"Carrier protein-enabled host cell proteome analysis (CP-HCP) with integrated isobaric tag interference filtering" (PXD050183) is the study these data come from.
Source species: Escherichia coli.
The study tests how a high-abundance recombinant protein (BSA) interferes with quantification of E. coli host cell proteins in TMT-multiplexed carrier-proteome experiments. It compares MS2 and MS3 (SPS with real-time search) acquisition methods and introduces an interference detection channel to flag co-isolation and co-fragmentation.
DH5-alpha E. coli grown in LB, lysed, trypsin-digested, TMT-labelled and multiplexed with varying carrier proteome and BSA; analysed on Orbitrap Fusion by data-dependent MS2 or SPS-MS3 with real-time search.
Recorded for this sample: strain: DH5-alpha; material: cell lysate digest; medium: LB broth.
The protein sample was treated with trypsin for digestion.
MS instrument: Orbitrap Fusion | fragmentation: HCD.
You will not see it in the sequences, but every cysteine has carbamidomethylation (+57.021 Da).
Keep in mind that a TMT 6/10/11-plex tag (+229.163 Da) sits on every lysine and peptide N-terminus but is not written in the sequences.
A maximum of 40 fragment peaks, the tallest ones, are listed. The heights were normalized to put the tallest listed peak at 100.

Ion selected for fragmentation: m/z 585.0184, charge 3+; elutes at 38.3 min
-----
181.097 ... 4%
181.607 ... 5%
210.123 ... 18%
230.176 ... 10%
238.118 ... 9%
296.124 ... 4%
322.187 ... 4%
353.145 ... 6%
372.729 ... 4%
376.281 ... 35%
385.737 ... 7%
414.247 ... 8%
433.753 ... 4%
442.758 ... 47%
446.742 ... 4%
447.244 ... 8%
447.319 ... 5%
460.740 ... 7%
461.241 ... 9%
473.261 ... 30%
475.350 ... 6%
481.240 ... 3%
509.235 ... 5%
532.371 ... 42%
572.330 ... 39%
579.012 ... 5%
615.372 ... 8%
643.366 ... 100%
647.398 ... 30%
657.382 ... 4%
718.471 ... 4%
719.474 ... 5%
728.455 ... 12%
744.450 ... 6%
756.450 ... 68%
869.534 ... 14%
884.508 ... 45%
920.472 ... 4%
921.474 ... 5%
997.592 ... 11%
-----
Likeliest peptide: GADVALIGT(-h2o)PDGVK (fairly high, 90%)
Formula: C73[13C]8H135N17[15N]2O23
Monoisotopic mass: 1752.0187 Da
Species: Escherichia coli
Observed mass: 1752.033 Da
Residues the ladder does not order: G1-D3
Marked peaks:
376.28  y1
475.35  y2
532.37  y3
647.40  y4
744.45  y5
372.73  y5^2+
414.25  y6^2+
884.51  y7
442.76  y7^2+
997.59  y8
473.26  b3
572.33  b4
643.37  b5
756.45  b6
869.53  b7
433.75  y7-H2O^2+
615.37  a5
728.46  a6
579.01  p-H2O^3+
181.10  int T(-h2o)P
238.12  int GT(-h2o)P
296.12  int T(-h2o)PD
353.15  int GT(-h2o)PD